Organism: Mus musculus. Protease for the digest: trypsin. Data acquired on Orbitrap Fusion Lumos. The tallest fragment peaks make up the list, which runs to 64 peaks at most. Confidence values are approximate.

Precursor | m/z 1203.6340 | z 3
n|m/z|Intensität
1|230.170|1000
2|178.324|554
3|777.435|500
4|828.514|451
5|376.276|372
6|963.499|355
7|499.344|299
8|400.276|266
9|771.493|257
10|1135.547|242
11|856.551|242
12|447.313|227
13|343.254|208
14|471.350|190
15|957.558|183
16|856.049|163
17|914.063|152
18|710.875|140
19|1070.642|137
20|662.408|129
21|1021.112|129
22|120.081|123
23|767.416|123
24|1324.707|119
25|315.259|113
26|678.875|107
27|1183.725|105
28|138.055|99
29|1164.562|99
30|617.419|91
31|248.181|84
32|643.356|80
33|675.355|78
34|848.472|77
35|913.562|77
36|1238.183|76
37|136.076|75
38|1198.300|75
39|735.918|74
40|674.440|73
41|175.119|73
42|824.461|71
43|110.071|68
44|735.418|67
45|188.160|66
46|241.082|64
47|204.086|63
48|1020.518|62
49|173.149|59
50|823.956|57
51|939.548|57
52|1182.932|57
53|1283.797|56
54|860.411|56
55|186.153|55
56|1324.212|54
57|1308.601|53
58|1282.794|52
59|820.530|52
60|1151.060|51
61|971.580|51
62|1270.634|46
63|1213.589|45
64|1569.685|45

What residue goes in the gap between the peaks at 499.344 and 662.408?
The spacing of 163.064 matches tyrosine (Y), whose residue mass is 163.063.

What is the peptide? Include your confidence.
* (tmt)-LGVYDADGDGDFDVDDAK(tmt)VLLEGPGGLAK(tmt) | 99%

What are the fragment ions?
120.081 -> F immonium | 136.076 -> Y immonium | 230.170 -> intact tag | 315.259 -> a1 | 343.254 -> b1 | 376.276 -> y1 | 400.276 -> b2 | 447.313 -> y2 | 471.350 -> a3 | 499.344 -> b3 | 617.419 -> y4 | 662.408 -> b4 | 674.440 -> y5 | 771.493 -> y6 | 777.435 -> b5 | 820.530 -> y12++ | 828.514 -> y7 | 848.472 -> b6 | 856.049 -> y13++ | 856.551 -> y13++ iso1 | 913.562 -> y14++ | 914.063 -> y14++ iso1 | 939.548 -> y8-H2O | 957.558 -> y8 | 963.499 -> b7 | 1020.518 -> b8 | 1070.642 -> y9 | 1135.547 -> b9 | 1183.725 -> y10 | 1213.589 -> b19++ | 1282.794 -> y11 | 1283.797 -> y11 iso1 | 1569.685 -> b13

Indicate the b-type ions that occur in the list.
b1, b2, b3, b4, b5, b6, b7, b8, b9, b13 and b19.

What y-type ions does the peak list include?
y1, y2, y4, y5, y6, y7, y8, y9, y10, y11, y12, y13 and y14.

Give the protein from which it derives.
Isoform 2 of Aspartyl/asparaginyl beta-hydroxylase (Asph, Q8BSY0-2), residues 58 to 86 (not unique: other genes encoding it, 4).